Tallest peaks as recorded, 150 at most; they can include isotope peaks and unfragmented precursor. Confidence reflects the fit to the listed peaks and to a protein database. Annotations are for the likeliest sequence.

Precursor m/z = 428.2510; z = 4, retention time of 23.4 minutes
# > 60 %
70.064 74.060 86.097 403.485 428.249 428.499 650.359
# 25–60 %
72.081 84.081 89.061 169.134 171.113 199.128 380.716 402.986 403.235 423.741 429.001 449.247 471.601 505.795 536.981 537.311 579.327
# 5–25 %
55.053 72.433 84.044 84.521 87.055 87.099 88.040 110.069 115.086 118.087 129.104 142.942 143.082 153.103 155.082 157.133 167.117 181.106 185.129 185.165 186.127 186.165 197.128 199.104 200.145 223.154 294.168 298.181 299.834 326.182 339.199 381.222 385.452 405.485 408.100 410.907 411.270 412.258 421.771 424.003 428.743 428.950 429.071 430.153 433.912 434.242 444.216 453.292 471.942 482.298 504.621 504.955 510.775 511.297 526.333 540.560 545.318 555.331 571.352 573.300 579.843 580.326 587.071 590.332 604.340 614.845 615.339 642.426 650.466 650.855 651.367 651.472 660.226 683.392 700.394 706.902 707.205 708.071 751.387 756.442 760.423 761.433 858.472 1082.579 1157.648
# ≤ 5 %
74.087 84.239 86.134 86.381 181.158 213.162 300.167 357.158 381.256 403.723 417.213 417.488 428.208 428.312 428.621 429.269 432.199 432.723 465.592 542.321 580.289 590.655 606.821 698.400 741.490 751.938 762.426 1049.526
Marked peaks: y1²⁺ +K 74.060, y5 590.332, y7 +GI 760.423, y7²⁺ 380.716, y8²⁺ +H 449.247, y8³⁺ 299.834, y9²⁺ +L 505.795, y10 +F 1157.648, y10²⁺ 579.327, y11²⁺ +A 614.845, y12²⁺ +A 650.359, y12³⁺ 433.912, y13²⁺ +L 706.902, y13³⁺ 471.601, y14²⁺ +V 756.442, y14³⁺ 504.621, y15³⁺ +P 536.981, y15⁴⁺ 402.986, b2 +TP 199.104, b3 +V 298.181, b5 +LA 482.298, b7 +AF 700.394, b12²⁺ 604.340, y1-H2O 129.104, y5-NH3 573.300, y13-NH3²⁺ 698.400, a2 171.113, precursor-H2O⁴⁺ 423.741, precursor⁴⁺ 428.249, internal AA-CO 115.086, internal AA 143.082, internal LA-CO 157.133, internal PV-CO 169.134, internal LA 185.129, internal VL-CO 185.165, internal PV 197.128, internal VL 213.162, internal LAAF 403.235, internal SNNK 444.216, imm. P 70.064, imm. V 72.081, imm. K-NH3 84.081, imm. L/I 86.097, imm. N 87.055, imm. H 110.069, y8³⁺ isotope 300.167, precursor⁴⁺ isotope 428.499, y14³⁺ isotope 504.955, y15³⁺ isotope 537.311, y12²⁺ isotope 650.855
Peptide matches:
* TPVLAAFLHGISNNKK, confident, 99%
Mass error: +7.3 ppm
Explained intensity: 62%
Cleavages seen: 12 of 15
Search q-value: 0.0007

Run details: The protein sample was treated with trypsin for digestion. Ion dissociation was performed by CID.